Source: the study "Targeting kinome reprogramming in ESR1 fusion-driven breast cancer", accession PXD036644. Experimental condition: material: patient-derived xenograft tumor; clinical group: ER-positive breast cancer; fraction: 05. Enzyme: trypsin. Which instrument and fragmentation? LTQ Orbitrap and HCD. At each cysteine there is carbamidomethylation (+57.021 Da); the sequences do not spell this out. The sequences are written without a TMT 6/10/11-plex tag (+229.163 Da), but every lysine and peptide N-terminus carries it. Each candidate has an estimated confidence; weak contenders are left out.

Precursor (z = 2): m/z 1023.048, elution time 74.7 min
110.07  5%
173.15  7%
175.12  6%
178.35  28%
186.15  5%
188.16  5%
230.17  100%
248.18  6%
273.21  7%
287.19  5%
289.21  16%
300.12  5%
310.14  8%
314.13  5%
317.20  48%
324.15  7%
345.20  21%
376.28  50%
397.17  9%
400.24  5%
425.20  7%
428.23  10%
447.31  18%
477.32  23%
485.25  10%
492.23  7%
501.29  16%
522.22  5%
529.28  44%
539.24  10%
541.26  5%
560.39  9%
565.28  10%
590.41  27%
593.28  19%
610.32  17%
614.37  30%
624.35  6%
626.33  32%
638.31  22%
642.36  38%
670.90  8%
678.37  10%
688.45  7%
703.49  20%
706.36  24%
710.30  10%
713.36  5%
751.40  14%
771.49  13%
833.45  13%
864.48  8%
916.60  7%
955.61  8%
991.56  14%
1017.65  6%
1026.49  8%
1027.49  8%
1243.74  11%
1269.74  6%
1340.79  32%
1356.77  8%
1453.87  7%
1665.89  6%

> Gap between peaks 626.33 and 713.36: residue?
Subtraction gives 87.03, which matches the residue mass of serine (S) (87.03).

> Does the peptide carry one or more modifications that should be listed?
Yes. Modification(s): oxidation on M11.

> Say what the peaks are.
376.28 y1, 447.31 y2, 560.39 y3, 688.45 y4, 317.20 b1, 626.33 b4, 713.36 b5, 1026.49 b8, 771.49 y5-CH4SO, 955.61 y7-CH4SO, 289.21 a1, 230.17 cleaved tag, 1027.49 b8 isotope

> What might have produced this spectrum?
#1 SPPDSPTDALM[Oxidation]QLAK (98%)

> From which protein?
Isoform 2 of Talin-1 (TLN1, Q9Y490-2, Homo sapiens), residues 676 to 690.